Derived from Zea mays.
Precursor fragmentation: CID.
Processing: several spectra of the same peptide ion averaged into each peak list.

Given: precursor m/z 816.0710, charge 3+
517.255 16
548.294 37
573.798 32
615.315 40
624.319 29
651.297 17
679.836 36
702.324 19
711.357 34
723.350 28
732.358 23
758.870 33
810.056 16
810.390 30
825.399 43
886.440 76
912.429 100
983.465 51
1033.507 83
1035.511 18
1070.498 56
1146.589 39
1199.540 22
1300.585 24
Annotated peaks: 548.294 (y5) | 711.357 (y6 +Y) | 825.399 (y7 +N) | 912.429 (y8 +S) | 983.465 (y9 +A) | 1070.498 (y10 +S) | 1199.540 (y11 +E) | 1300.585 (y12 +T) | 702.324 (b6) | 886.440 (b8 +IA) | 1033.507 (b9 +F) | 517.255 (b9²⁺) | 1146.589 (b10 +I) | 573.798 (b10²⁺) | 624.319 (b11²⁺ +T) | 732.358 (b13²⁺ +ES) | 615.315 (b11-H2O²⁺) | 679.836 (b12-H2O²⁺) | 723.350 (b13-H2O²⁺) | 758.870 (b14-H2O²⁺) | 810.056 (p-H2O³⁺) | 810.390 (p-NH3³⁺)
Match: KLTDDEIAFITESASNYSNLSK - 0.99
Modifications: none | Formula: C106H168N26O40 | Intensity explained: 96% | Backbone bonds with an ion: 11 of 21 | Stretches of unproven order: K1-E6, I7-A8, S18-K22